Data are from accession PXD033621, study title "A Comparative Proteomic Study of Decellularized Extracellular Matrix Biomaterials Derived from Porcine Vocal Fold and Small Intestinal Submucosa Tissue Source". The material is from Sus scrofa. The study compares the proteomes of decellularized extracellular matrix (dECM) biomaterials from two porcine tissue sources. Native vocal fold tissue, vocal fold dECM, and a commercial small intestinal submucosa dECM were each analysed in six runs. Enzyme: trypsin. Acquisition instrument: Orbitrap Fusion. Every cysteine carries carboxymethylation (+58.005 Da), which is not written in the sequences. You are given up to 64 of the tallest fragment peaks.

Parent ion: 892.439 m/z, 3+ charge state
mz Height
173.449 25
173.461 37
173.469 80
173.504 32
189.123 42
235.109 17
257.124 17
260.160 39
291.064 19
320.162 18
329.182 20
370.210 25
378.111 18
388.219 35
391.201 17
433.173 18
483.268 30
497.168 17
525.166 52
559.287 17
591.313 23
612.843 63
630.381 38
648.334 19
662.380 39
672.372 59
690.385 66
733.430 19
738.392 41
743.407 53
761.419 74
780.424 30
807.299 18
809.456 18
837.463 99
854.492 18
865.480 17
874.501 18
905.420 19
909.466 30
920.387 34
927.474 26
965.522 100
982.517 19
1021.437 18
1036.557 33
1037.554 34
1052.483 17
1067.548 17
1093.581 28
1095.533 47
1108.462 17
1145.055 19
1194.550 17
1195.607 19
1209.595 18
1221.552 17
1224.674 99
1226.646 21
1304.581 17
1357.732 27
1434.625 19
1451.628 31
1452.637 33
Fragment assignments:
  189.12 y(2) +GL
  260.16 y(3) +A
  388.22 y(4) +Q
  1224.67 y(13)
  612.84 y(13)++
  235.11 b(2) +FS
  525.17 b(4) +CE
  807.30 b(8)
  920.39 b(9) +L
  1021.44 b(10) +T
  1108.46 b(11) +S
  1221.55 b(12) +L
  1451.63 b(14) +TE
  370.21 y(4)-H2O
  1067.55 y(23)-NH3++
  378.11 b(3)-H2O
  1304.58 b(13)-H2O
  497.17 a(4)
  257.12 internal-QAG
  329.18 internal-GGLT
  1452.64 b(14) M+1
Call: FSCEPAGGLTSLTEPPKGPGFGVQAGL (prob. 0.90)
Modified residues: only the fixed ones
Molecular formula: C119H183N29O39S
Calculated mass: 2674.2949 Da
Explained intensity: 31%
Cleavages seen: 11 of 26
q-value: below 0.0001
Protein's organism: Sus scrofa